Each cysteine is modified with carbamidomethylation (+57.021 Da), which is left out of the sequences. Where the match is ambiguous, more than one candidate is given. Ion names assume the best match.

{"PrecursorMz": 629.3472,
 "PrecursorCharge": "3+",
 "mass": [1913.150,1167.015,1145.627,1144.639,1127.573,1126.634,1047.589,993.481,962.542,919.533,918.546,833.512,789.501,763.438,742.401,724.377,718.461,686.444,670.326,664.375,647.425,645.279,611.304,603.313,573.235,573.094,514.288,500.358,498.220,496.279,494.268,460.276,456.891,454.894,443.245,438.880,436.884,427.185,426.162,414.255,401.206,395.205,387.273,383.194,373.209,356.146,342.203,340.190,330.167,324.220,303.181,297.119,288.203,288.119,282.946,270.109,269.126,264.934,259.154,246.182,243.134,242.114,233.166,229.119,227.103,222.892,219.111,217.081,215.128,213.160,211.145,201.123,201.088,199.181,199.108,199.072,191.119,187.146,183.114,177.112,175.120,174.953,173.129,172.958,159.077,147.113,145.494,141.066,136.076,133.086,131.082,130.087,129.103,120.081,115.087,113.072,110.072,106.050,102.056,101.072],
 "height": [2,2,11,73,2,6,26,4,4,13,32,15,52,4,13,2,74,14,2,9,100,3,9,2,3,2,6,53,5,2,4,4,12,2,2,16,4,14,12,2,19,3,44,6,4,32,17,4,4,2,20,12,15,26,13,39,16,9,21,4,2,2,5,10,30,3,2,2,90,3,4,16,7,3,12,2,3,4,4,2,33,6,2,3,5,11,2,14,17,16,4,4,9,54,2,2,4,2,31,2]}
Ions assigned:
* 175.120 = y1 +R
* 288.203 = y2 +L
* 387.273 = y3 +V
* 500.358 = y4 +L
* 647.425 = y5 +F
* 324.220 = y5^2+
* 718.461 = y6 +A
* 789.501 = y7 +A
* 918.546 = y8 +E
* 1047.589 = y9 +E
* 1144.639 = y10 +P
* 159.077 = b2 +AS
* 288.119 = b3 +E
* 401.206 = b4 +I
* 514.288 = b5 +L
* 742.401 = b7 +DL
* 1126.634 = y10-H2O
* 141.066 = b2-H2O
* 270.109 = b3-H2O
* 383.194 = b4-H2O
* 496.279 = b5-H2O
* 611.304 = b6-H2O
* 131.082 = a2
* 373.209 = a4
* 199.072 = SE-H2O internal
* 199.108 = PE-CO internal
* 201.088 = EA internal
* 201.123 = LD-CO internal
* 211.145 = LP internal
* 213.160 = LV internal
* 217.081 = SE internal
* 227.103 = PE internal
* 229.119 = LD internal
* 243.134 = EI internal
* 330.167 = SEI internal
* 340.190 = LPE internal
* 342.203 = ILD internal
* 356.146 = PEE internal
* 427.185 = PEEA internal
* 498.220 = PEEAA internal
* 102.056 = E immonium
* 120.081 = F immonium
Proposed sequence: ASEILDLPEEAAFLVLR
Match confidence: very high
Modifications: none; Molecular formula: C86H140N20O27; Source protein: E3 ubiquitin-protein ligase (Tb06.4F7.690, Q585X6); Organism: Trypanosoma brucei; Stretches of unproven order: A1-S2, D6-L7

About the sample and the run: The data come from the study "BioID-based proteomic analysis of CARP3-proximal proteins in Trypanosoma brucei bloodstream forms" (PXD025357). Organism: Trypanosoma brucei. Sample conditions: material: cells; time: bloodstream form. Protein cleavage by trypsin. Instrument of acquisition: Q Exactive. Note that fragments of known charge are reported as if singly charged.